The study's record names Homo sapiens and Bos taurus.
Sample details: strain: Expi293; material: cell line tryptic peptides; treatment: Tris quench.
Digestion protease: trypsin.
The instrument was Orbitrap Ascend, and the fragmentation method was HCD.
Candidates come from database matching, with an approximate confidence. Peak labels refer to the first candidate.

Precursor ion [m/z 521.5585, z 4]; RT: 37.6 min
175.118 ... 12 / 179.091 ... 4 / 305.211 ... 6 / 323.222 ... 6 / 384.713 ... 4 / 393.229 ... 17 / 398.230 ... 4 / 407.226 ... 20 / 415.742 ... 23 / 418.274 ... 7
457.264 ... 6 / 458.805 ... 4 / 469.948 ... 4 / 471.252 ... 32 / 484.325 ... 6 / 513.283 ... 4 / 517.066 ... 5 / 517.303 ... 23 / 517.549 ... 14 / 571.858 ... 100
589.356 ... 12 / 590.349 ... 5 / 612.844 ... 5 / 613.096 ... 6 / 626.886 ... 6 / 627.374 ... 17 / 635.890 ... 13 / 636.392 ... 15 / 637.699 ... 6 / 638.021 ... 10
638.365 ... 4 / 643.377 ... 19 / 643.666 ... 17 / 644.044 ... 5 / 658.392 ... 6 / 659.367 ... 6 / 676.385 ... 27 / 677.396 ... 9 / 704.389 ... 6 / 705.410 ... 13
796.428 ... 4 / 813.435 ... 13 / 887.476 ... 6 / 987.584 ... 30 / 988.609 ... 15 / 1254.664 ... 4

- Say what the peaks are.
  y1 +R = 175.118; y4 +PLV = 484.325; y5^2+ +K(tmtpro) = 458.805; y7^2+ +PE = 571.858; y8^2+ +Q = 635.890; y9^3+ +H = 469.948; b3 +(tmtpro)-LGN = 589.356; b4 +S = 676.385; b5 +H = 813.435; b5^2+ = 407.226; b6^2+ +Q = 471.252; y8-18^2+ = 626.886; y8-17^2+ = 627.374; b4-18 = 658.392; b4-17 = 659.367; b5-17 = 796.428; b5-18^2+ = 398.230; parent-18^4+ = 517.066; parent-17^4+ = 517.303; tag ion = 305.211; parent-17^4+ 13C = 517.549; y8^2+ 13C = 636.392

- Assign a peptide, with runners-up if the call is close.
  1. (tmtpro)-LGNSHQPEK(tmtpro)PLVR (99%)

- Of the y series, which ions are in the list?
  y1, y4, y5, y7, y8 and y9.